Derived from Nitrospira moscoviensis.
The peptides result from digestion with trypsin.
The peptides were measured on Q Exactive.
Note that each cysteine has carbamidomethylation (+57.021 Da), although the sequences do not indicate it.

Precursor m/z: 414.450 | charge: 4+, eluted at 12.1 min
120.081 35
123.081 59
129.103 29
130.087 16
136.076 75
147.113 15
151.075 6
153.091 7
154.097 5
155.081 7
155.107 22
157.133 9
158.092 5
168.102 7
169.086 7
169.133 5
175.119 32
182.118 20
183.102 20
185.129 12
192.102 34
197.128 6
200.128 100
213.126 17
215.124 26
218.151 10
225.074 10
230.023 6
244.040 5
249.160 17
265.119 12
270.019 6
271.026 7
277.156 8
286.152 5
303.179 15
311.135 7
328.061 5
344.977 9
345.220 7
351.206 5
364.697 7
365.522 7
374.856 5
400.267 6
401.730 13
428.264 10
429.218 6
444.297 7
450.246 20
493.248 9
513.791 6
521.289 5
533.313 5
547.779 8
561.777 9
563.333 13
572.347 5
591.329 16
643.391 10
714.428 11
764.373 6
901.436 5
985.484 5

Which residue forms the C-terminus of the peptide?
R, that is, arginine.

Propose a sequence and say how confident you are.
IYEPNHHGDAAFQR
Match confidence: 0.99

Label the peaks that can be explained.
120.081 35 immonium F
123.081 59 ?
129.103 29 ?
130.087 16 ?
136.076 75 immonium Y
147.113 15 ?
151.075 6 ?
153.091 7 ?
154.097 5 ?
155.081 7 ?
155.107 22 ?
157.133 9 ?
158.092 5 y1-NH3
168.102 7 ?
169.086 7 ?
169.133 5 ?
175.119 32 y1
182.118 20 ?
183.102 20 ?
185.129 12 ?
192.102 34 ?
197.128 6 ?
200.128 100 ?
213.126 17 ?
215.124 26 ?
218.151 10 ?
225.074 10 ?
230.023 6 ?
244.040 5 ?
249.160 17 a2
265.119 12 ?
270.019 6 ?
271.026 7 ?
277.156 8 b2
286.152 5 y2-NH3
303.179 15 y2
311.135 7 ?
328.061 5 ?
344.977 9 ?
345.220 7 ?
351.206 5 ?
364.697 7 ?
365.522 7 ?
374.856 5 ?
400.267 6 ?
401.730 13 ?
428.264 10 ?
429.218 6 ?
444.297 7 ?
450.246 20 y3
493.248 9 ?
513.791 6 ?
521.289 5 y4
533.313 5 ?
547.779 8 ?
561.777 9 ?
563.333 13 ?
572.347 5 ?
591.329 16 ?
643.391 10 ?
714.428 11 ?
764.373 6 y7
901.436 5 y8
985.484 5 ?
Likely co-fragmented peptide: RVTAYHEAGHALMAK (4+), giving y1 147.113, y2 218.151, b4 428.264, y5 533.313, b5 591.329, b9 985.484